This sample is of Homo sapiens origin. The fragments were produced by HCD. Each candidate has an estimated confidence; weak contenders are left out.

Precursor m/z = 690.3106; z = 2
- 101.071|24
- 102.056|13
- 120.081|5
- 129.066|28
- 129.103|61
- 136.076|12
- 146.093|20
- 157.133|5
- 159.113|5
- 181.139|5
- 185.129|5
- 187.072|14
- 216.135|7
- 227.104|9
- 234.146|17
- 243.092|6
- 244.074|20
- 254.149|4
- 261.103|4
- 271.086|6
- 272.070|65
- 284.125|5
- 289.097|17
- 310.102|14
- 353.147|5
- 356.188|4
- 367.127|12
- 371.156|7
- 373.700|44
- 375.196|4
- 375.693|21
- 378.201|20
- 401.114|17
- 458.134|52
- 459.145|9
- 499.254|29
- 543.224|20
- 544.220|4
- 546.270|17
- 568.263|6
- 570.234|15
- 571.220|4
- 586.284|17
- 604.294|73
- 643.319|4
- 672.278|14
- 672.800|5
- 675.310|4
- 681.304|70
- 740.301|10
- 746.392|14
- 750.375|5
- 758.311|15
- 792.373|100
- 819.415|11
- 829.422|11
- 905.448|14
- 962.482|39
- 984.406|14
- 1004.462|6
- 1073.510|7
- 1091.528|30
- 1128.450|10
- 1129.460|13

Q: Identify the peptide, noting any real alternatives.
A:
#1 QC[Carbamidomethyl]EGITSPEGSKS 99%

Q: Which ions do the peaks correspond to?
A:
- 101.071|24 [a1]
- 102.056|13 [Imm-E]
- 120.081|5 [none]
- 129.066|28 [none]
- 129.103|61 [none]
- 136.076|12 [none]
- 146.093|20 [none]
- 157.133|5 [none]
- 159.113|5 [none]
- 181.139|5 [none]
- 185.129|5 [none]
- 187.072|14 [int. EG]
- 216.135|7 [y2-H2O]
- 227.104|9 [int. PE]
- 234.146|17 [y2]
- 243.092|6 [none]
- 244.074|20 [none]
- 254.149|4 [none]
- 261.103|4 [a2]
- 271.086|6 [b2-H2O]
- 272.070|65 [b2-NH3]
- 284.125|5 [int. PEG]
- 289.097|17 [b2]
- 310.102|14 [none]
- 353.147|5 [none]
- 356.188|4 [none]
- 367.127|12 [none]
- 371.156|7 [int. SPEG]
- 373.700|44 [none]
- 375.196|4 [none]
- 375.693|21 [none]
- 378.201|20 [y4]
- 401.114|17 [b3-NH3]
- 458.134|52 [b4-NH3]
- 459.145|9 [none]
- 499.254|29 [int. PEGSK]
- 543.224|20 [none]
- 544.220|4 [none]
- 546.270|17 [y11++]
- 568.263|6 [none]
- 570.234|15 [b5-H2O]
- 571.220|4 [b5-NH3]
- 586.284|17 [y6-H2O]
- 604.294|73 [y6]
- 643.319|4 [none]
- 672.278|14 [b6-NH3]
- 672.800|5 [none]
- 675.310|4 [none]
- 681.304|70 [precursor-H2O++]
- 740.301|10 [none]
- 746.392|14 [none]
- 750.375|5 [none]
- 758.311|15 [b7-H2O]
- 792.373|100 [y8]
- 819.415|11 [none]
- 829.422|11 [none]
- 905.448|14 [y9]
- 962.482|39 [y10]
- 984.406|14 [b9-H2O]
- 1004.462|6 [none]
- 1073.510|7 [y11-H2O]
- 1091.528|30 [y11]
- 1128.450|10 [b11-H2O]
- 1129.460|13 [b11-NH3]

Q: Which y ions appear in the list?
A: y2, y4, y6, y8, y9, y10 and y11.